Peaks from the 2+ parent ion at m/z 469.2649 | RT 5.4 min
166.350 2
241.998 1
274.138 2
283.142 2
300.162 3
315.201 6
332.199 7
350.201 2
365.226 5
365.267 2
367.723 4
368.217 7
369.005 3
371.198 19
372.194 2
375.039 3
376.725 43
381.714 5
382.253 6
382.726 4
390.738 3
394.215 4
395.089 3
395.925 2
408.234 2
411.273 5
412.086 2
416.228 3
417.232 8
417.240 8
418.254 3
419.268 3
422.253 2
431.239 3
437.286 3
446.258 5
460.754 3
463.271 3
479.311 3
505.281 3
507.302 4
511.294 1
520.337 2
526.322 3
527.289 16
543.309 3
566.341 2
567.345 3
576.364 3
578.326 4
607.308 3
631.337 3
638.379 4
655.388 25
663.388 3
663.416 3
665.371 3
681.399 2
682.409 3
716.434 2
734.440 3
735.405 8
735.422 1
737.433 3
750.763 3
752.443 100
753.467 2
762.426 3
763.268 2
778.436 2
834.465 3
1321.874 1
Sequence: NAPKRPPSA
Est. probability: 99%
Modifications: none
Theoretical neutral mass: 936.5141 Da
Precursor mass error: +1.2 ppm
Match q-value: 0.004
Fragment matches: 274.138 = y3 | 283.142 = b3 | 367.723 = y7-H2O^2 | 368.217 = y7-NH3^2 | 371.198 = y4 | 376.725 = y7^2 | 394.215 = b4-NH3 | 416.228 = b8-NH3^2 | 460.754 = p-NH3^2 | 479.311 = int(PKRP) | 527.289 = y5 | 567.345 = b5 | 576.364 = int(PKRPP) | 655.388 = y6 | 734.440 = y7-H2O | 735.422 = y7-NH3 | 752.443 = y7

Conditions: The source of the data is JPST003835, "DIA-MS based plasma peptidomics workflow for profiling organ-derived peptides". The sample originates from Mus musculus. Recorded for this sample: material: plasma; extract: endogenous peptide extract. Enzyme field: none; sample not digested. Instrument | timsTOF HT.